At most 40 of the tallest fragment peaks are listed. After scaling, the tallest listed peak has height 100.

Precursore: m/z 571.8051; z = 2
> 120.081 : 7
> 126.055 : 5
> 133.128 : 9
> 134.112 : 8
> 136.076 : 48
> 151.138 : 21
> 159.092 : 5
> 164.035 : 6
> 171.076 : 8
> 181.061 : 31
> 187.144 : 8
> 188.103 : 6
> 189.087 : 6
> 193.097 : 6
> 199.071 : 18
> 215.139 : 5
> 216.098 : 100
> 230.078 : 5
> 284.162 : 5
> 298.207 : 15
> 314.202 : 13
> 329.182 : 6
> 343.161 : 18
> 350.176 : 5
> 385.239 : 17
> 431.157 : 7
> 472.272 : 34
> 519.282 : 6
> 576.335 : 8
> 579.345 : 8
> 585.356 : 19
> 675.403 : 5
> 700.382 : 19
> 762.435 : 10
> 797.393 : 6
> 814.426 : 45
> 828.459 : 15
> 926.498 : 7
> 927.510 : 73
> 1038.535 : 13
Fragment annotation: 216.10 is b2, 927.51 is y8, 814.43 is y7, 472.27 is y4, 151.14 is y1, 700.38 is y6, 585.36 is y5, 343.16 is int(LND), 199.07 is b2-NH3, 385.24 is y3, 298.21 is y2, 1038.54 is y9-NH3, 133.13 is y1-H2O, 134.11 is y1-NH3, 120.08 is immonium F, 519.28 is y9-H2O(2+), 188.10 is a2, 797.39 is y7-NH3, 329.18 is b3, 230.08 is int(ND)
Ranked matches:
* SQLNDISSFK(+4), 0.99
PTMs: a SILAC label on K10
Mass error: +3.4 ppm
Explained intensity: 68%
Protein match: DCN1-like protein 5 (DCUN1D5, Q9BTE7)
Location: 130-139
Observed mass: 1141.596 Da
Stretches of unproven order: S1-Q2

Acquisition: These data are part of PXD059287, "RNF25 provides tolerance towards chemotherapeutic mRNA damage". Sample organism: Homo sapiens. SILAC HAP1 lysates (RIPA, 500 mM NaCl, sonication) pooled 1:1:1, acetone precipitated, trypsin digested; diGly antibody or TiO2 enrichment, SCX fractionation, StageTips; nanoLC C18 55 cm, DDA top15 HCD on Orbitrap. Recorded for this sample: strain: HAP1; material: cells; dose: 5 µM; time: 4 hours; extract: diGly (ubiquitin remnant) peptide enrichment. Protein digestion was performed with trypsin. Spectra from Q Exactive Plus, fragmentation method HCD.